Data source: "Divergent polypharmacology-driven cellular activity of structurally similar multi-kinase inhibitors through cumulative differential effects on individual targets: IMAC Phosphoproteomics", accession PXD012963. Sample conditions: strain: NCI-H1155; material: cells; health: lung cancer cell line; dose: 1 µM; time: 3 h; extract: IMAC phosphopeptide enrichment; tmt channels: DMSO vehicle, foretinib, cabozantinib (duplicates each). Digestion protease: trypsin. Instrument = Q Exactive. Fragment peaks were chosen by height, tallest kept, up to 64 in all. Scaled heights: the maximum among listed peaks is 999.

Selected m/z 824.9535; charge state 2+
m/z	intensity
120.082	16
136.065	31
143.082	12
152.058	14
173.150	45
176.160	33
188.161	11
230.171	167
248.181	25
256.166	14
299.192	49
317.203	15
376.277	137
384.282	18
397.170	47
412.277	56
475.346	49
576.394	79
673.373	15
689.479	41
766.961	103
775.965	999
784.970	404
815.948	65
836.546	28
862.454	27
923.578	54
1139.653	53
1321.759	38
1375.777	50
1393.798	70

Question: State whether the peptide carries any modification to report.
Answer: Yes, report a TMT 6/10/11-plex tag on the N-terminus, phosphorylation on S1 and a TMT 6/10/11-plex tag on K10.

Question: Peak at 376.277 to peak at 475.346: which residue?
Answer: The difference is 99.069, which corresponds to valine (V), residue mass 99.068.

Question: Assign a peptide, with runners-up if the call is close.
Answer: [TMT6plex]-S[Phospho]ISESFLTVK[TMT6plex] [secure, 99%]

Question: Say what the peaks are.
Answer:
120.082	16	immonium F
136.065	31	?
143.082	12	?
152.058	14	?
173.150	45	?
176.160	33	?
188.161	11	?
230.171	167	tag ion
248.181	25	?
256.166	14	?
299.192	49	?
317.203	15	?
376.277	137	y1
384.282	18	?
397.170	47	b1
412.277	56	b2-H3PO4
475.346	49	y2
576.394	79	y3
673.373	15	?
689.479	41	y4
766.961	103	?
775.965	999	precursor-H3PO4²⁺
784.970	404	?
815.948	65	precursor-H2O²⁺
836.546	28	y5
862.454	27	b6-H3PO4
923.578	54	y6
1139.653	53	y8
1321.759	38	?
1375.777	50	?
1393.798	70	?

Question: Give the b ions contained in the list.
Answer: b1.

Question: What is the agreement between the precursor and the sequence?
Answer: Error +2.1 ppm vs. calculated m/z 824.9518.